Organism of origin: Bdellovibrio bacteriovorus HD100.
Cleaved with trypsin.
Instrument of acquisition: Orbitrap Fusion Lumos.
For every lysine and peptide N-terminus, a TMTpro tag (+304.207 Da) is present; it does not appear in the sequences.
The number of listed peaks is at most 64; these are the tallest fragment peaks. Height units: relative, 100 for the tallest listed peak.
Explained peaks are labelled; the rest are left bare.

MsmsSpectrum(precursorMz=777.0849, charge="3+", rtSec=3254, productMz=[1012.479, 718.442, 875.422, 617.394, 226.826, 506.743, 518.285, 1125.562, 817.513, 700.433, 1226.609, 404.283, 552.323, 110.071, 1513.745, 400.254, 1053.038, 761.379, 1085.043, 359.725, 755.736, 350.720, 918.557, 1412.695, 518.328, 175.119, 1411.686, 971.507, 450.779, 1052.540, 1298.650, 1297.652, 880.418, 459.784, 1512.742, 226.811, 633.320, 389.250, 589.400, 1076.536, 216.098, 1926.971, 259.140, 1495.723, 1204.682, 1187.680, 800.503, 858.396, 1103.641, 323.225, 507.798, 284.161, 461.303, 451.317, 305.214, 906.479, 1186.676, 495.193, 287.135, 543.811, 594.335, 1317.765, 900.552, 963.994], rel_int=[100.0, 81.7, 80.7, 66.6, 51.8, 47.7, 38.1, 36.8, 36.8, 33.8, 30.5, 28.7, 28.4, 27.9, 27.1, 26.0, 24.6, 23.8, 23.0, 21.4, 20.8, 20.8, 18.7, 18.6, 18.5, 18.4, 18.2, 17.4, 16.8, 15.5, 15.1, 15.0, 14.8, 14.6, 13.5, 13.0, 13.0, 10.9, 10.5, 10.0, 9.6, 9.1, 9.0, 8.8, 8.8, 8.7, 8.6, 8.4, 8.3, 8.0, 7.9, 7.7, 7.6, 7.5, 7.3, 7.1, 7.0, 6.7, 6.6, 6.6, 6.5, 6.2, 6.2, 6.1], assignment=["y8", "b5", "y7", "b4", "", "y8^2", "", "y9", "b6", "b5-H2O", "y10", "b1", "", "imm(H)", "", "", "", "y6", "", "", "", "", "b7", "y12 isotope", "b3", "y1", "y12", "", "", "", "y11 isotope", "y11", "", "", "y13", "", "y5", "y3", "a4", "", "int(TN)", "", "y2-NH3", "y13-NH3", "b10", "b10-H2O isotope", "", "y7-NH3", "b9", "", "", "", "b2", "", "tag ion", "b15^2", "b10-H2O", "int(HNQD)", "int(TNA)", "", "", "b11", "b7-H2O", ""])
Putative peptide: VGGVTVTNATLHNQDEITR - very high
Molecular formula: C92[13C]7H166N28[15N]2O34; Intensity explained: 66%; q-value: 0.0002; Protein's organism: Bdellovibrio bacteriovorus; Neutral mass: 2328.233 Da